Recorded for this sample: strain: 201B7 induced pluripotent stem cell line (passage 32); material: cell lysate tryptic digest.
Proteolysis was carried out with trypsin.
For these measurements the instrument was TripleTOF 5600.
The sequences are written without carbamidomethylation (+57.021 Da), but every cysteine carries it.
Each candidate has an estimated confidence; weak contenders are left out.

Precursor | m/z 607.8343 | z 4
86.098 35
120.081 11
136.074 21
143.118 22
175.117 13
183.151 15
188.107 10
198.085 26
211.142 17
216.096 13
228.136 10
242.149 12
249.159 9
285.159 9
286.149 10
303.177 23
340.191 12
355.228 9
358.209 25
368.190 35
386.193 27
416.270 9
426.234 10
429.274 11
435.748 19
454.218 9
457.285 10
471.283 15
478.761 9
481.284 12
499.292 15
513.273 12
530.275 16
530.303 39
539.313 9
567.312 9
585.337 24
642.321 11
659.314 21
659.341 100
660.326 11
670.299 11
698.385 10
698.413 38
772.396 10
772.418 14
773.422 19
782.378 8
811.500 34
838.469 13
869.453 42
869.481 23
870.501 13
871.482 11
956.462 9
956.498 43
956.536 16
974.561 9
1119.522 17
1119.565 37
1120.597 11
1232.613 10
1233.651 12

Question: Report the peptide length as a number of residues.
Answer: It contains 21 residues.

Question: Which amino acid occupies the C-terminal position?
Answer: Arginine (R).

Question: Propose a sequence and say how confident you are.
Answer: GLNTIPLFVQLLYSPIENIQR [0.99]

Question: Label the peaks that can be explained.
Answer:
y5	659.341
y8	956.498
y4	530.303
y9	1119.565
b4-H2O	368.190
imm(L/I)	86.098
int. NT-H2O	198.085
int. PLF	358.209
int. PLFVQ	585.337
y2	303.177
y7	869.481
a2	143.118
imm(Y)	136.074
int. IP	211.142
y16-H2O(2+)	956.536
b5	499.292
y6	772.418
y1	175.117
b8-H2O	838.469
int. NT	216.096
y4-NH3	513.273
int. QL	242.149
b5-H2O	481.284
imm(F)	120.081
y5-NH3	642.321
y2-NH3	286.149
y7-H2O(2+)	426.234
int. PIENI	567.312
b3	285.159
y8(2+)	478.761

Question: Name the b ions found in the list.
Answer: b3 and b5.